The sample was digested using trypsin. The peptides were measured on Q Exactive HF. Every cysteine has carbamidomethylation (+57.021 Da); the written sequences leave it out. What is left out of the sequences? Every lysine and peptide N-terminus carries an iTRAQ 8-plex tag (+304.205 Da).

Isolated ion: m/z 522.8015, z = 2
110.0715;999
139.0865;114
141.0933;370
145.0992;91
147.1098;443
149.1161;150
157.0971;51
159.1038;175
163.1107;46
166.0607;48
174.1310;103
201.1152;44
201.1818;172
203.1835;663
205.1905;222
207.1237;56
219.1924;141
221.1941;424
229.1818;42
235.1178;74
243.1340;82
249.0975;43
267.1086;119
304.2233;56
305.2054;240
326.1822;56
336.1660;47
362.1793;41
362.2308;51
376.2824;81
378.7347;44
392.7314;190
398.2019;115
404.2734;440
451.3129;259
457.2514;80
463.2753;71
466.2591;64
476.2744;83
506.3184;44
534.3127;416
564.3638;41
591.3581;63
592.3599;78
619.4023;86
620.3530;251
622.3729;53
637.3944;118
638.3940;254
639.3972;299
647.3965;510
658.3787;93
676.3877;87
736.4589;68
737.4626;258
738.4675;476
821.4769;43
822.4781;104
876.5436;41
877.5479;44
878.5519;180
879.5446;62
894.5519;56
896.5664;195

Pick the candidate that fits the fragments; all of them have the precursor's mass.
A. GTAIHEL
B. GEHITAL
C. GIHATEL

A, GTAIHEL. Matched b and y fragment ions: 7 for A, 2 for B and 3 for C.

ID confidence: 95%
Explained peaks:
- 110.0715: immonium H
- 243.1340: y2-H2O
- 362.2308: b1
- 392.7314: b5^2+
- 398.2019: y3
- 457.2514: b6^2+
- 463.2753: b2
- 506.3184: a3
- 534.3127: b3
- 619.4023: a4
- 647.3965: b4